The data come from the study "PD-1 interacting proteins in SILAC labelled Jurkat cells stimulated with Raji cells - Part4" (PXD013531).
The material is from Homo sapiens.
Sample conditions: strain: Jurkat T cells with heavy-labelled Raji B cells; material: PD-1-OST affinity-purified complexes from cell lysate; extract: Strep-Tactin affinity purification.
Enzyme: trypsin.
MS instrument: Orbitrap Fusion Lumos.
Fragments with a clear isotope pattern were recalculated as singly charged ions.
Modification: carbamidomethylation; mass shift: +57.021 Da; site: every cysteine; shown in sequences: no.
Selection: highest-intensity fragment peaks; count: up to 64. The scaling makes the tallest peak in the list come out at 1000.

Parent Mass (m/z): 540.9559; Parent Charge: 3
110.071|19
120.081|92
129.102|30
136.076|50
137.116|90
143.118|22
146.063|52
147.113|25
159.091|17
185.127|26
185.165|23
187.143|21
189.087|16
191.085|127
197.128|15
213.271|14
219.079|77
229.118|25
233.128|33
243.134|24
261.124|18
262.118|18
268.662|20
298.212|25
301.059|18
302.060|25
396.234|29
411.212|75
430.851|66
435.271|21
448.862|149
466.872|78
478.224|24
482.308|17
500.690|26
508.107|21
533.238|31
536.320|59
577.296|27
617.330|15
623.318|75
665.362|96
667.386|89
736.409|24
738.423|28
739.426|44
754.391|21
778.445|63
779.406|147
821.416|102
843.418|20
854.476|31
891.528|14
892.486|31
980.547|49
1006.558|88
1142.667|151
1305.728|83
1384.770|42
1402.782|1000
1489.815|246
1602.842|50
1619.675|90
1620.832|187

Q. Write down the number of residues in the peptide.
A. Number of residues: 13.

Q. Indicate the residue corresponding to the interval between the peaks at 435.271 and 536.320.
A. For a gap of 101.049, the match is threonine (T), with residue mass 101.048.

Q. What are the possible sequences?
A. MSPYK[Label:13C(6)15N(2)]DILETHLR[Label:13C(6)15N(4)]
Posterior probability: 0.99

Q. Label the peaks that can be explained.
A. y1 (185.13); y2 (298.21); y3 (435.27); y4 (536.32); y4 2+ (268.66); y5 (665.36); y6 (778.45); y7 (891.53); y8 (1006.56); y9 (1142.67); y10 (1305.73); y11 (1402.78); y12 (1489.82); b2 (219.08); b7 (843.42); y11-H2O (1384.77); y12-H2O 2+ (736.41); a2 (191.09); int DI (229.12); int PY-CO (233.13); int LE (243.13); int PY (261.12); int PYK[Label:13C(6)15N(2)]DIL (738.42); Imm-H (110.07); Imm-Y (136.08)

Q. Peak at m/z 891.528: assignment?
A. Ion y7 is the peak at m/z 891.528: the last 7 residues (ILETHLR), charge 1+.

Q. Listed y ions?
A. y1, y2, y3, y4, y5, y6, y7, y8, y9, y10, y11 and y12.

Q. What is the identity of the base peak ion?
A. m/z 1402.782 is assigned as y11, that is, the last 11 residues (PYKDILETHLR), charge 1+.